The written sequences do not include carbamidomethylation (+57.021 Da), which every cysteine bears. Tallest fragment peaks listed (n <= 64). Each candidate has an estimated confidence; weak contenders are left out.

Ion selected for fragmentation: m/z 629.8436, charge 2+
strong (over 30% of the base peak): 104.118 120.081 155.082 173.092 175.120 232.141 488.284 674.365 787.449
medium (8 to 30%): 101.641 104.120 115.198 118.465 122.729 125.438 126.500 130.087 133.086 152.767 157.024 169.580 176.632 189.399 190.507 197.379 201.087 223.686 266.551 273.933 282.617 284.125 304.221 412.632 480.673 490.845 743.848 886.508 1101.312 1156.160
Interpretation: ATEAVLWEALR
Confidence in the match: 0.99
Also possible: none
Modified residues: none; Calculated monoisotopic mass: 1257.6717 Da; Intensity explained: 41%; Backbone bonds with an ion: 5 of 10; Protein: Melanoma-associated antigen D1 (Maged1, Q9QYH6); Residues: 574-584; Species: Mus musculus; Precursor neutral mass: 1257.673 Da
Fragment annotation: 787.449 y6; 175.120 y1; 155.082 b2-H2O; 488.284 y4; 674.365 y5; 173.092 b2; 284.125 b3-H2O; 201.087 EA internal

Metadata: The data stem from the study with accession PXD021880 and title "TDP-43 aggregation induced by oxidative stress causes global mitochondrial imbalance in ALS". The sample was sourced from Mus musculus. Proteins were subjected to digestion with trypsin. MS/MS acquired on Q Exactive HF. Note that fragments of known charge are reported as if singly charged.